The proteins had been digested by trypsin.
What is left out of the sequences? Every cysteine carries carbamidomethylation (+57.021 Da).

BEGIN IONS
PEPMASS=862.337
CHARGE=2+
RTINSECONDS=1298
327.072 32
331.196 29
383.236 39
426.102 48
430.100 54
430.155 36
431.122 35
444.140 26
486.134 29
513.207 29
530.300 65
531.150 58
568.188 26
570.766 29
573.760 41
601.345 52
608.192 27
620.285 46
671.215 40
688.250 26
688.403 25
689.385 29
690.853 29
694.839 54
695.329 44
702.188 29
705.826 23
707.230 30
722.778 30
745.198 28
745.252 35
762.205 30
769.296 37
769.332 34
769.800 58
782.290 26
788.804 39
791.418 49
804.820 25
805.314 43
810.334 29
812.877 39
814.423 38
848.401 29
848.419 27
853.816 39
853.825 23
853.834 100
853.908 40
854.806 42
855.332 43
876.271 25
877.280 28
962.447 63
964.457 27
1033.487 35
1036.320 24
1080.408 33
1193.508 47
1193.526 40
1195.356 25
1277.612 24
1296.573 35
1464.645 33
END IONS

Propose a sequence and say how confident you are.
DAY[+79.9663]TCANCSAFVHK [0.99]

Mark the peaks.
383.236 [y3], 430.100 [b3], 530.300 [y4], 531.150 [b4], 601.345 [y5], 762.205 [b6], 769.296 [y12 2+], 769.800 [y12 2+ 13C], 804.820 [y13 2+], 848.401 [y7], 853.816 [prec-NH3 2+], 876.271 [b7], 877.280 [b7 13C], 962.447 [y8], 1033.487 [y9], 1193.526 [y10]

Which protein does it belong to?
A-kinase anchor protein 13 (AKAP13, Q12802), residues 1816 to 1829.

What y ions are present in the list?
y3, y4, y5, y7, y8, y9, y10, y12 and y13.